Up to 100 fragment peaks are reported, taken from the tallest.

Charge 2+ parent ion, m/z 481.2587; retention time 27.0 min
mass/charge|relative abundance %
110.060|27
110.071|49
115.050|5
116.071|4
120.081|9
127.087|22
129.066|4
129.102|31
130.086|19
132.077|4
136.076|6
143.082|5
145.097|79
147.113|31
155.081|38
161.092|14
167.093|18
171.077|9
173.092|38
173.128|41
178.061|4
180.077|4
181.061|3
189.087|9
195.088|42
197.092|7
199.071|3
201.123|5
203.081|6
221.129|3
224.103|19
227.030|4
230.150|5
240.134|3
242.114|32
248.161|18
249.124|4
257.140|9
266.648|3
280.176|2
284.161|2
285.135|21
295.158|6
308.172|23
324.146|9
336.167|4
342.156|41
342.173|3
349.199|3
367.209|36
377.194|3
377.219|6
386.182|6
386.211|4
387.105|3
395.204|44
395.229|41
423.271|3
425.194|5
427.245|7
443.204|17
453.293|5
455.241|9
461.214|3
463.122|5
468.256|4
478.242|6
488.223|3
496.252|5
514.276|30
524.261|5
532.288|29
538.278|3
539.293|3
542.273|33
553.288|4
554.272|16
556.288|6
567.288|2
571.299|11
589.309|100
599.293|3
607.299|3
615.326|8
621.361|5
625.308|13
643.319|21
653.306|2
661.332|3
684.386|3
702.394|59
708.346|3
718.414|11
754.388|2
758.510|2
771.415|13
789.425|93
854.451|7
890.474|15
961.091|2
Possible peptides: {"ATSLGHFTK": "99%"}
Calculated monoisotopic mass: 960.5029 Da
Matched intensity: 73%
Cleavages seen: 8 of 8
Neutral mass: 960.503 Da
Peak assignments:
mz,ion
110.071,Imm-H
120.081,Imm-F
129.102,y1-H2O
130.086,y1-NH3
145.097,a2
147.113,y1
155.081,b2-H2O
161.092,internal-TS-CO
167.093,internal-GH-CO
171.077,internal-TS-H2O
173.092,b2
173.128,internal-SL-CO
189.087,internal-TS
195.088,internal-GH
201.123,internal-SL
221.129,internal-FT-CO
230.150,y2-H2O
242.114,b3-H2O
248.161,y2
249.124,internal-FT
257.140,internal-HF-CO
266.648,y4++
285.135,internal-HF
295.158,y5++
308.172,internal-LGH
342.156,internal-GHF
377.219,y3-H2O
386.182,internal-HFT
386.211,y7-H2O++
395.204,internal-SLGH
395.229,y3
443.204,internal-GHFT
455.241,internal-LGHF
514.276,y4-H2O
532.288,y4
539.293,a6
567.288,b6
571.299,y5-H2O
589.309,y5
684.386,y6-H2O
702.394,y6
771.415,y7-H2O
789.425,y7
890.474,y8

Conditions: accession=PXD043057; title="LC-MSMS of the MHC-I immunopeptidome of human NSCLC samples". Organism: Homo sapiens. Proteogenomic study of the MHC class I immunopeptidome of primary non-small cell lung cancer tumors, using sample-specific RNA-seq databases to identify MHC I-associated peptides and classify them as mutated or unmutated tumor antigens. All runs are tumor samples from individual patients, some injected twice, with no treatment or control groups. Sample conditions: material: lung tumor tissue; clinical group: non-small cell lung carcinoma; extract: MHC class I immunoprecipitation (W6/32), eluted peptides. The experiment did not involve protease digestion of the sample. The instrument was orbitrap.